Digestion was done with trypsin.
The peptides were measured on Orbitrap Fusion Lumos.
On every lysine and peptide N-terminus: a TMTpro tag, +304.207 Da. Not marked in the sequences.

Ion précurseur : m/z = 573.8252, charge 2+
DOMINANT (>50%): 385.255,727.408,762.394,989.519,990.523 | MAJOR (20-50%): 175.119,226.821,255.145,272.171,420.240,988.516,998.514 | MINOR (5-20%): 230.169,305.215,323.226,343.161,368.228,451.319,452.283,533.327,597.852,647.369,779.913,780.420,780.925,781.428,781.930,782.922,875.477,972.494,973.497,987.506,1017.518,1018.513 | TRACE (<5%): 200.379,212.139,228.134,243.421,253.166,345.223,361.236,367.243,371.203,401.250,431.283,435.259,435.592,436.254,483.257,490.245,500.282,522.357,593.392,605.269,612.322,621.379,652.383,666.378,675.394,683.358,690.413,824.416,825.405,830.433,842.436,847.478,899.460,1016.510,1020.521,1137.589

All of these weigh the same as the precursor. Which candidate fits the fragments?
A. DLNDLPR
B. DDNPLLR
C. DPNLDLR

The answer is A. Ion types: b and y; matched: 10 for A, 3 for B and 3 for C.

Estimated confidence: 0.99
Peak labels: 175.12 = y1, 228.13 = LN internal, 255.15 = y2-NH3, 272.17 = y2, 305.22 = tag ion, 343.16 = LND internal, 367.24 = y3-H2O, 368.23 = y3-NH3, 385.26 = y3, 420.24 = b1, 483.26 = y4-NH3, 500.28 = y4, 533.33 = b2, 647.37 = b3, 727.41 = y6, 762.39 = b4, 847.48 = a5, 875.48 = b5